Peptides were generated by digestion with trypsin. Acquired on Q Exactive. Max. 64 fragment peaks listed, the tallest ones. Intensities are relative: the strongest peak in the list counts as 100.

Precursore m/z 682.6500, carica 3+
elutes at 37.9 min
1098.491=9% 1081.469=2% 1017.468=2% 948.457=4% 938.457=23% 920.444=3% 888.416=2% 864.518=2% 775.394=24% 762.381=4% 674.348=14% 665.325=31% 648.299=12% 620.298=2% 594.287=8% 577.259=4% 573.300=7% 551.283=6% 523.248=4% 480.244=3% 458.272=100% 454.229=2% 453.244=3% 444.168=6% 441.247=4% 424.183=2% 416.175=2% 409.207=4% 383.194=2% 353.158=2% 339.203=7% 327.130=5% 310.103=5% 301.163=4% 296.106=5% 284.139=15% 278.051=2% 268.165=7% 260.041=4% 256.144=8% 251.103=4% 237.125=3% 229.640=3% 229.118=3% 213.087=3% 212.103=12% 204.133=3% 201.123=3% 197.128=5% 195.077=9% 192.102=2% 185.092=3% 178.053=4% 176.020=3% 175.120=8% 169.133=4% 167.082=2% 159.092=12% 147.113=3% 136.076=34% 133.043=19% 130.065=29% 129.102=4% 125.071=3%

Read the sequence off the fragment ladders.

The precursor appears at m/z 682.6500 with charge 3+; its neutral mass is 2044.928 Da.

We read the y series from the C-terminus, starting from water plus a proton (19.018):
y1 175.120: +156.102 = R
y? 458.272: +283.152 = possibly P + W
y? 573.300: +115.028 = D
y? 674.348: +101.048 = T
y? 775.394: +101.046 = T
y? 938.457: +163.063 = Y
y? 1098.491: +160.034 = C(+57.02)
Delta mass, final y ion to intact peptide (MH+): 947.44 = a gap, not read here

b ions in order from the N-terminus, measured from a proton (1.007):
b2 212.103: +211.096 = possibly N + P
b3 327.130: +115.027 = D
b4 424.183: +97.053 = P
b5 523.248: +99.065 = V
b6 594.287: +71.039 = A
b7 665.325: +71.038 = A
b8 762.381: +97.056 = P
b9 948.457: +186.076 = W

These steps get as far as [gap 211.096]DPVAAPWC(cam)YTTD[gap 283.152]R, leaving the gaps open.

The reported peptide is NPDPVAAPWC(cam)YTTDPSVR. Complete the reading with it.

The gap of 211.096 is NP, calculated 211.096.
The gap of 283.152 is PSV, calculated 283.153.
Its calculated mass is 2044.931 Da, and the precursor gives 2044.928.

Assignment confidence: 99%
Marked peaks:
mz,ion
175.12,y1
458.27,y4
229.64,y4++
573.30,y5
674.35,y6
775.39,y7
938.46,y8
1098.49,y9
212.10,b2
327.13,b3
424.18,b4
523.25,b5
594.29,b6
665.33,b7
762.38,b8
948.46,b9
441.25,y4-NH3
920.44,y8-H2O
1081.47,y9-NH3
195.08,b2-NH3
310.10,b3-NH3
577.26,b6-NH3
648.30,b7-NH3
167.08,PS-H2O internal
169.13,PV-CO internal
185.09,PS internal
197.13,PV internal
213.09,PD internal
256.14,PW-CO internal
268.17,PVA internal
284.14,PW internal
339.20,PVAA internal
383.19,DPVA internal
409.21,PDPV internal
444.17,PWC(cam) internal
480.24,PDPVA internal
551.28,PDPVAA internal
133.04,immonium C(cam)
136.08,immonium Y
159.09,immonium W